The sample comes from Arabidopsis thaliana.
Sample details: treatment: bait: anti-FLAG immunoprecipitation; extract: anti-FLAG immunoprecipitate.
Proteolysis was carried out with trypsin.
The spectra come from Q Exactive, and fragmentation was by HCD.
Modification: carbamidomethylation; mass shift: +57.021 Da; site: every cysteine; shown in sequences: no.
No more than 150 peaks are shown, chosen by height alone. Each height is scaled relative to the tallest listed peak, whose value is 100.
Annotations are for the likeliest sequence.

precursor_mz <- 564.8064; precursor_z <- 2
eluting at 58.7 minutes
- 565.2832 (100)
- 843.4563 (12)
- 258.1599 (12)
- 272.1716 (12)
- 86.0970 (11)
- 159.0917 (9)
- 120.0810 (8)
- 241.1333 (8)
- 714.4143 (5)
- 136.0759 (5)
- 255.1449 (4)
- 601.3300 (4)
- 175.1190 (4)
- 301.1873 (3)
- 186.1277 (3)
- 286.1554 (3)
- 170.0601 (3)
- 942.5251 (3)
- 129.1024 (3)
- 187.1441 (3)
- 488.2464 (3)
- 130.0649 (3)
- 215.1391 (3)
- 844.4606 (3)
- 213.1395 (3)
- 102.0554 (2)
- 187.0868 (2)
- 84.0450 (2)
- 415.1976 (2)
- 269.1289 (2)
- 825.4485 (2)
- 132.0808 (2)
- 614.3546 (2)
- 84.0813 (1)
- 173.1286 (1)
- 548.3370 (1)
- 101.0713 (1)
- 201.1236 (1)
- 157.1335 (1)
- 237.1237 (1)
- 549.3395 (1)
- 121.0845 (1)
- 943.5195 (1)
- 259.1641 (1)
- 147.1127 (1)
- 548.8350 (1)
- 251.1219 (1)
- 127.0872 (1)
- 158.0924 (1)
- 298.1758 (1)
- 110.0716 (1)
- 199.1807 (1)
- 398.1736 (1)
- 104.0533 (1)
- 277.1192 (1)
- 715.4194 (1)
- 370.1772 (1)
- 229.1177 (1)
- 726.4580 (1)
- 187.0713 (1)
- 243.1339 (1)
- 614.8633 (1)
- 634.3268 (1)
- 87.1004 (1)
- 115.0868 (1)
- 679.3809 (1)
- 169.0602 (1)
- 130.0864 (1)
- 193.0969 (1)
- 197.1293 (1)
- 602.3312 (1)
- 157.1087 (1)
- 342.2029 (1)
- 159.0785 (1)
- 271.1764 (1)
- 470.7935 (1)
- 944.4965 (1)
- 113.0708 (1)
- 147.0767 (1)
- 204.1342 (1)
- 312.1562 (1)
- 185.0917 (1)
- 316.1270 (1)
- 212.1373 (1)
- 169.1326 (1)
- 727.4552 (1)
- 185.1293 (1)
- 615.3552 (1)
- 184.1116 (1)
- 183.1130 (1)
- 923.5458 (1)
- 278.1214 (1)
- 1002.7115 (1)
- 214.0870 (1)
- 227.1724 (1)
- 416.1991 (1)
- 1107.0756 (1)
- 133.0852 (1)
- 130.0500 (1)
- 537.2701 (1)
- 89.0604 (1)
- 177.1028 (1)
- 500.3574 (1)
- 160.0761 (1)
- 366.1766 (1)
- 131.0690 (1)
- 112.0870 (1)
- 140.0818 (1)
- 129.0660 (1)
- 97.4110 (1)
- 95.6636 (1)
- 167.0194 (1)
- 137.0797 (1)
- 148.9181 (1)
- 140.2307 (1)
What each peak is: 175.1190 (y1 +R), 272.1716 (y2 +P), 488.2464 (y4 +SE), 601.3300 (y5 +L), 714.4143 (y6 +I), 843.4563 (y7 +E), 942.5251 (y8 +V), 286.1554 (b2 +WV), 415.1976 (b3 +E), 157.1087 (y1-18), 158.0924 (y1-17), 255.1449 (y2-17), 825.4485 (y7-18), 258.1599 (a2), 173.1286 (int LS-28), 183.1130 (int LS-18), 201.1236 (int LS), 215.1391 (int EI-28), 229.1177 (int VE), 243.1339 (int EI), 342.2029 (int VEI), 84.0450 (immonium E-18), 86.0970 (immonium L/I), 102.0554 (immonium E), 112.0870 (immonium R-17), 159.0917 (immonium W), 87.1004 (immonium L/I M+1), 259.1641 (a2 M+1), 416.1991 (b3 M+1), 602.3312 (y5 M+1), 715.4194 (y6 M+1), 844.4606 (y7 M+1)
Proposed sequence: WVEILSEPR
Certainty: almost certain, 99%
Mods: none
Molecular formula: C52H81N13O15
Precursor mass error: +0.7 ppm
Intensity explained: 36%
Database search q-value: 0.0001
Precursor neutral mass: 1127.598 Da
Stretches of unproven order: S6-E7